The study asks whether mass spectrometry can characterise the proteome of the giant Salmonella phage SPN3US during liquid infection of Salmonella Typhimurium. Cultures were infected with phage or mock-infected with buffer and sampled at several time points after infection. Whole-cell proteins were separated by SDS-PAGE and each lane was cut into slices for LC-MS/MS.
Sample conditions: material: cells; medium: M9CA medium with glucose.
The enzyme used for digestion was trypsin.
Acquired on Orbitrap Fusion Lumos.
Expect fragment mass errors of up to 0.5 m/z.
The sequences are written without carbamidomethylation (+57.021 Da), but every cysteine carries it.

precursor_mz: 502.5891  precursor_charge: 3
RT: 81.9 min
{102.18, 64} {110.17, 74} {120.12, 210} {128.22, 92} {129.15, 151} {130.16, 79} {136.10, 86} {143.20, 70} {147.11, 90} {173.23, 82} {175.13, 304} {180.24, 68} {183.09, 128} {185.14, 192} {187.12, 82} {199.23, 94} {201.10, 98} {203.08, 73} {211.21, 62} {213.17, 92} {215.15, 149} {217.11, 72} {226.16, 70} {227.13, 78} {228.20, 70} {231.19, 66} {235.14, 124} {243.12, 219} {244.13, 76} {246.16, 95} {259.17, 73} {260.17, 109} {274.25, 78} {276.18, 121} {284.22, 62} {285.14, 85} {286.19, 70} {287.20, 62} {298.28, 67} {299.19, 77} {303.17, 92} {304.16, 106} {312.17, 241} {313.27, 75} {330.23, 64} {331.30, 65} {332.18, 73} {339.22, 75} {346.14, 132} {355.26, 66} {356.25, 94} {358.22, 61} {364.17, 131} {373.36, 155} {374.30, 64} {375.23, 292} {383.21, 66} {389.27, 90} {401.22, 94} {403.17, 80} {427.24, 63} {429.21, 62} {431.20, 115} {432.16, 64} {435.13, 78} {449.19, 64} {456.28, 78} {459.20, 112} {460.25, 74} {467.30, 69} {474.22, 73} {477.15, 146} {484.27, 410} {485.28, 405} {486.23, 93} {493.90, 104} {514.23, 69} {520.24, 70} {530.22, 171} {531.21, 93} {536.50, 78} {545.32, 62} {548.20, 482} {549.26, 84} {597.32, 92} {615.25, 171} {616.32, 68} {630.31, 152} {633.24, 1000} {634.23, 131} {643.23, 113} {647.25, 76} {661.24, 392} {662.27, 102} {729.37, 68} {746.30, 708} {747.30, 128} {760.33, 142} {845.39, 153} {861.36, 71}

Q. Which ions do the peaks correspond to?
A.
y1 175.13
b2 235.14
y2 304.16
b3 364.17
y3 375.23
b4 477.15
b5-H2O 530.22
b5 548.20
b5 isotope 549.26
y5-H2O 615.25
y5-H2O isotope 616.32
y5 633.24
y5 isotope 634.23
b6-H2O 643.23
b6 661.24
b6 isotope 662.27
y6 746.30
y6 isotope 747.30
b7 760.33
y7 845.39

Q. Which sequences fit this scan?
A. M[Oxidation]SEIAIVLEEAER 99%

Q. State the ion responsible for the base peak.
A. At m/z 633.24 the ion is y5, which denotes the last 5 residues (EEAER), charge 1+.

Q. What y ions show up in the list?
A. y1, y2, y3, y5, y6 and y7.

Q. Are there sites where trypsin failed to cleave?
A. Missed cleavages: none.